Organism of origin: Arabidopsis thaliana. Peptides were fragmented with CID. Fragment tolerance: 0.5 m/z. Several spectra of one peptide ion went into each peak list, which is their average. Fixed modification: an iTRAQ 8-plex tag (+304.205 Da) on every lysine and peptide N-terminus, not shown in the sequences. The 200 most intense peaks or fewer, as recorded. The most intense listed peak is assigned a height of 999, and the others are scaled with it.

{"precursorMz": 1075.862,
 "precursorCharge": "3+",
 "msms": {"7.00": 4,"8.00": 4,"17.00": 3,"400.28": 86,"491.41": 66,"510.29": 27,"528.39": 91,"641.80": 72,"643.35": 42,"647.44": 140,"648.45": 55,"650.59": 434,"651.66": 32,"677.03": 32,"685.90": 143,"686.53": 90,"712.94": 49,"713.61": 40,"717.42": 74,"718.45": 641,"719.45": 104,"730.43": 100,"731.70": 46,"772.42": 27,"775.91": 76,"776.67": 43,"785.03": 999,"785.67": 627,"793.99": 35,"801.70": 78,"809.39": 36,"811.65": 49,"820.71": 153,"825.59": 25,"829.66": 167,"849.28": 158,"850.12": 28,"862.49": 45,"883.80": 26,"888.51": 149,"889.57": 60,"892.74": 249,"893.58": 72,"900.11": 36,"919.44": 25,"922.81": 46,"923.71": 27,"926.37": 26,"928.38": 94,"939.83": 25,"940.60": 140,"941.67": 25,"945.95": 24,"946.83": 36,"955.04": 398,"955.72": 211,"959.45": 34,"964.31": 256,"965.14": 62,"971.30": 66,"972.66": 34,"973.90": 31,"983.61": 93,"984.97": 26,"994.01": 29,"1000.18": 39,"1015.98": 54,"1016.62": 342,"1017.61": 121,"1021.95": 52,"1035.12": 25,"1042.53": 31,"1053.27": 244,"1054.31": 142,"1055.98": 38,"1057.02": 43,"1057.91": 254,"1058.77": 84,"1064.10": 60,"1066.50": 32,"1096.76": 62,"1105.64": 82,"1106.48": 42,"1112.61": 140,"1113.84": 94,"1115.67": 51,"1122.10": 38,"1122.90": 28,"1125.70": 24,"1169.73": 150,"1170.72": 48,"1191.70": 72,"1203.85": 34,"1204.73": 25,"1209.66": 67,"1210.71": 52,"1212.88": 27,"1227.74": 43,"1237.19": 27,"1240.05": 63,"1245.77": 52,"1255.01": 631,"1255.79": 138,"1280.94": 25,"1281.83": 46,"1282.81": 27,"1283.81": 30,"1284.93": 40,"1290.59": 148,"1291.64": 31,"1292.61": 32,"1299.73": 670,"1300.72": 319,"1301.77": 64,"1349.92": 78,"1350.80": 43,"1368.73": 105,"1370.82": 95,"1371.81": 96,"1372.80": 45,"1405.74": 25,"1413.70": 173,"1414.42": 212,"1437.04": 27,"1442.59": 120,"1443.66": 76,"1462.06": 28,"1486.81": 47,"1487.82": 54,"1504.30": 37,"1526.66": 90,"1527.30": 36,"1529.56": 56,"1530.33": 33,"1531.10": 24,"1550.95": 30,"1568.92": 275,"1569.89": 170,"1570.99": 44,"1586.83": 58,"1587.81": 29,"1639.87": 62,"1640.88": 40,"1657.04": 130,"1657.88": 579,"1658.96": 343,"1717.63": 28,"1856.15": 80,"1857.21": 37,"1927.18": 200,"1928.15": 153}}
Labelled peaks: 400.28 (y3), 528.39 (y4), 643.35 (y5), 730.43 (y6), 888.51 (y8), 1016.62 (y10), 1115.67 (y11), 1299.73 (y13), 650.59 (y13++), 1370.82 (y14), 685.90 (y14++), 1568.92 (y16), 785.03 (y16++), 849.28 (y18++), 892.74 (y19++), 1000.18 (y22++), 1057.91 (y23++), 1122.10 (y24++), 1255.01 (y27++), 1290.59 (y28++), 491.41 (b1), 647.44 (b3), 718.45 (b4), 983.61 (b7), 1112.61 (b8), 1227.74 (b9), 1371.81 (b11), 1586.83 (b14), 1657.88 (b15), 829.66 (b15++), 1856.15 (b17), 1927.18 (b18), 964.31 (b18++), 1105.64 (b21++), 1169.73 (b23++), 1349.92 (b27++), 1413.70 (b28++), 1526.66 (b30++), 955.04 (b18-H2O++), 820.71 (y17++ or b15-H2O++), 928.38 (y20++ or b17++), 648.45 (b3 isotope), 719.45 (b4 isotope), 889.57 (y8 isotope), 1017.61 (y10 isotope), 1300.72 (y13 isotope), 1372.80 (b11 isotope), 1587.81 (b14 isotope), 1658.96 (b15 isotope), 1857.21 (b17 isotope), 1928.15 (b18 isotope)
Rank 1: WGVAPPAEN[Deamidated]GSASGAPTAPSVGASASDQPQR
Estimated confidence: confident, 99%
Other possibilities: none close
Modified residues: deamidation on N9
Calculated mass: 3224.5641 Da
Intensity explained: 63%
Bonds covered: 21 of 30
Organism: Arabidopsis thaliana